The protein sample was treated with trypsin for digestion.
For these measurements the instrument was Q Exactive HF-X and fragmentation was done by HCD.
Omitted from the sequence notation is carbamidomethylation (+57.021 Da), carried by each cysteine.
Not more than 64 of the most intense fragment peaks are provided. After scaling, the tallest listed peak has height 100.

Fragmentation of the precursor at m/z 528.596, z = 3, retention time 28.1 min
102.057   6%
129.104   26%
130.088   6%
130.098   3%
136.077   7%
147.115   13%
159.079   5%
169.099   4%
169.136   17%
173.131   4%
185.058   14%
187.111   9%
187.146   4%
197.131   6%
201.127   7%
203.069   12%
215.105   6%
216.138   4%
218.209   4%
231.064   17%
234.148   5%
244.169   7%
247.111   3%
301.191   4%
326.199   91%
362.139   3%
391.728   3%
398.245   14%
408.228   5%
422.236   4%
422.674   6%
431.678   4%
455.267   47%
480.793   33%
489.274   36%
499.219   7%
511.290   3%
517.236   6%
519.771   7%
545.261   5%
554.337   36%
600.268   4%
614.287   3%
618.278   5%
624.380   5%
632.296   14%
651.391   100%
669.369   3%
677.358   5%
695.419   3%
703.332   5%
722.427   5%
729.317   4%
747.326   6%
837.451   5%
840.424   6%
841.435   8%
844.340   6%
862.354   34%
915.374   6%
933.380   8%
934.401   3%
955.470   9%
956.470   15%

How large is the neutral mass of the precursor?
1582.766 Da. Working: subtract the proton mass 1.00728 from the m/z, then multiply by 3.

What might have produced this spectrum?
DDSKATEDAPVGPGPK - 0.99

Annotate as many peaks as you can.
[(147.115, "y1 +K"), (244.169, "y2 +P"), (301.191, "y3 +G"), (398.245, "y4 +P"), (455.267, "y5 +G"), (554.337, "y6 +V"), (651.391, "y7 +P"), (326.199, "y7²⁺"), (722.427, "y8 +A"), (837.451, "y9 +D"), (677.358, "y14²⁺"), (231.064, "b2 +DD"), (517.236, "b5 +SKA"), (618.278, "b6 +T"), (747.326, "b7 +E"), (862.354, "b8 +D"), (431.678, "b8²⁺"), (129.104, "y1-H2O"), (130.088, "y1-NH3"), (499.219, "b5-H2O"), (600.268, "b6-H2O"), (729.317, "b7-H2O"), (844.340, "b8-H2O"), (422.674, "b8-H2O²⁺"), (915.374, "b9-H2O"), (203.069, "a2"), (169.099, "internal AP"), (169.136, "internal PV-CO"), (197.131, "internal PV"), (216.138, "internal SK"), (408.228, "internal PVGPG"), (102.057, "Imm-E")]

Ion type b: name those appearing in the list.
b2, b5, b6, b7 and b8.

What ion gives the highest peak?
The ion y7 accounts for m/z 651.391: the last 7 residues (PVGPGPK), charge 1+.

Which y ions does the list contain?
y1, y2, y3, y4, y5, y6, y7, y8, y9 and y14.